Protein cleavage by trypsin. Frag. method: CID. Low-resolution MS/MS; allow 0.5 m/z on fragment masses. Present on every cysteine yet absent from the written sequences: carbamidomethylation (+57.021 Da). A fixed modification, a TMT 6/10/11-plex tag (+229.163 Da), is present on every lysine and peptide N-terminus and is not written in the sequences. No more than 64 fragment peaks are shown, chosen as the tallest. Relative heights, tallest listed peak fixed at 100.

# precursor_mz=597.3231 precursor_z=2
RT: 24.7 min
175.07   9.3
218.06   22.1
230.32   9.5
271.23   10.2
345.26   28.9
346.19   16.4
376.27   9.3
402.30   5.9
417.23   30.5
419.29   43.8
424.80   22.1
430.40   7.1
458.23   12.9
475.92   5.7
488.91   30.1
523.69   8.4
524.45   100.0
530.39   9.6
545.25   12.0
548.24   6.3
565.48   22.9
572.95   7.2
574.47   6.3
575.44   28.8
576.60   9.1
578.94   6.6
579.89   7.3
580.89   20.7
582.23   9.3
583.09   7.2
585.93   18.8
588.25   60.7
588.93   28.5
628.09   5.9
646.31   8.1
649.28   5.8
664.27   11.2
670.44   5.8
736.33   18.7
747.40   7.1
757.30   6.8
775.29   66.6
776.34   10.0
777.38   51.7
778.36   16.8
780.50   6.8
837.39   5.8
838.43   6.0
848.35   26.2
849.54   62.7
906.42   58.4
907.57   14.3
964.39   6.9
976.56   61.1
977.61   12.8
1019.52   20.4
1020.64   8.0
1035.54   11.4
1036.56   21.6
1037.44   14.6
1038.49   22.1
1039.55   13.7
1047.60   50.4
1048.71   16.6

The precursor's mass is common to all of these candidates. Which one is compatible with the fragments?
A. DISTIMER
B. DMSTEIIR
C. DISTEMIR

(C)
b and y ions that find a matching peak: 11 for A, 9 for B and 14 for C.

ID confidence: 99%
Explained peaks: {"175.07": "y1", "271.23": "y2-NH3", "345.26": "b1", "402.30": "y3-NH3", "419.29": "y3", "430.40": "a2", "458.23": "b2", "545.25": "b3", "548.24": "y4", "588.25": "precursor-H2O++", "646.31": "b4", "649.28": "y5", "736.33": "y6", "747.40": "a5", "757.30": "b5-H2O", "775.29": "b5", "776.34": "b5 13C", "849.54": "y7", "906.42": "b6", "907.57": "b6 13C", "1019.52": "b7", "1020.64": "b7 13C"}